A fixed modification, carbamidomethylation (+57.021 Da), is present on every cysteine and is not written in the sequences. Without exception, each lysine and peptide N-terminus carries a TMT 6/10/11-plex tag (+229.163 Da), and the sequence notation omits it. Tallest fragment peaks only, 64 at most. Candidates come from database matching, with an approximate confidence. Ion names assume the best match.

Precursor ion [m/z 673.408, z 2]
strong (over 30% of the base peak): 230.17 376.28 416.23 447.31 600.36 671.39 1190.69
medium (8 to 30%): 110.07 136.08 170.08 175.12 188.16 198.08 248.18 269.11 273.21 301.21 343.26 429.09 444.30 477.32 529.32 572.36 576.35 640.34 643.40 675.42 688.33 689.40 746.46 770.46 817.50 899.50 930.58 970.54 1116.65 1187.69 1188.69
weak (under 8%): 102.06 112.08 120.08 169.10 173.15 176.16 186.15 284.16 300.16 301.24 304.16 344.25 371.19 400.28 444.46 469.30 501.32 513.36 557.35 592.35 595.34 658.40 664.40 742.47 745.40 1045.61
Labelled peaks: 102.06 -> E immonium; 230.17 -> tag ion; 273.21 -> a1; 300.16 -> internal-DLA; 301.21 -> b1; 371.19 -> internal-DLAA; 376.28 -> y1; 416.23 -> b2; 447.31 -> y2; 501.32 -> a3; 529.32 -> b3; 572.36 -> a4; 576.35 -> y3; 600.36 -> b4; 643.40 -> a5; 658.40 -> y4-NH3; 664.40 -> precursor-H2O++; 671.39 -> b5; 675.42 -> y4; 742.47 -> a6; 746.46 -> y5; 770.46 -> b6; 817.50 -> y6; 899.50 -> b7; 930.58 -> y7; 970.54 -> b8; 1045.61 -> y8
Rank 1: ADLAAVEAK
Estimated confidence: 99%
Mods: only the fixed ones
Formula: C54[13C]8H106N12[15N]2O18
Theoretical neutral mass: 1344.8019 Da
Intensity explained: 59%
Bonds covered: 8 of 8
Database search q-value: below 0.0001
Order not shown by the fragments: none

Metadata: The specimen is from Rattus norvegicus. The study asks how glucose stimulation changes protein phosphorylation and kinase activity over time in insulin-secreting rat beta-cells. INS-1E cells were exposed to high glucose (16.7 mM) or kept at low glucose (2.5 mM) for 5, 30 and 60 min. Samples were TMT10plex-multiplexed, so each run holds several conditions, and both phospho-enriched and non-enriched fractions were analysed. Conditions of this sample: strain: INS-1E; material: cell lysate; medium: Krebs-Ringer bicarbonate HEPES buffer; multiplexed conditions: high glucose 16.7 mM and low glucose 2.5 mM at 5, 30 and 60 min. The peptides come from proteins digested with trypsin. Instrument: LTQ Orbitrap Elite.